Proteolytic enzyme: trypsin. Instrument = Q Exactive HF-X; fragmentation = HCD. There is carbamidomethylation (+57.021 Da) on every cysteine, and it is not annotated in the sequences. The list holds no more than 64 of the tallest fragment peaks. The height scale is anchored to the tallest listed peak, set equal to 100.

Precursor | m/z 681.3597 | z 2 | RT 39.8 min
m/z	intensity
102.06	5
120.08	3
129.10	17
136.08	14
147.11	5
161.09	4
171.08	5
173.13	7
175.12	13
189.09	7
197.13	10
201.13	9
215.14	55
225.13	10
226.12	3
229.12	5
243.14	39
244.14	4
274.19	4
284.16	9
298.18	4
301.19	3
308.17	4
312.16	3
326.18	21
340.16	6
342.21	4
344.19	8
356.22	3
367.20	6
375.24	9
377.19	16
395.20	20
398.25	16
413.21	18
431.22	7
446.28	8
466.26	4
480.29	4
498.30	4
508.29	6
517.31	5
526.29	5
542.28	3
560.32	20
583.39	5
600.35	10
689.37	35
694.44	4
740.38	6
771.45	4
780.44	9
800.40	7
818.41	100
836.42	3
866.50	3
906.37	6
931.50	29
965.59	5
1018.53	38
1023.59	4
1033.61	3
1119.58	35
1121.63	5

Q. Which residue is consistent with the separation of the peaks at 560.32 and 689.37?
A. The residue mass of glutamate (E) is 129.04, which matches the gap of 129.05.

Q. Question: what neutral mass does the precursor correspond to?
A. 1360.705 Da, calculated as (m/z − 1.00728) × 2.

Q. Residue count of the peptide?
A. A total of 12 residues.

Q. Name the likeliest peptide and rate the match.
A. ELTSIEENATVR - confident

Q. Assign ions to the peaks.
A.
ion	m/z
a1	102.06
internal TS-CO	161.09
internal TS-H2O	171.08
internal SI-CO	173.13
y1	175.12
internal TS	189.09
internal SI	201.13
a2	215.14
b2-H2O	225.13
b2	243.14
y2	274.19
b3-H2O	326.18
b3	344.19
y3	375.24
b4-H2O	413.21
b4	431.22
y4	446.28
y8++	466.26
b5-H2O	526.29
y5	560.32
y6	689.37
y7-H2O	800.40
y7	818.41
y8	931.50
y9	1018.53
y10	1119.58

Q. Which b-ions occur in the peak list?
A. b2, b3 and b4.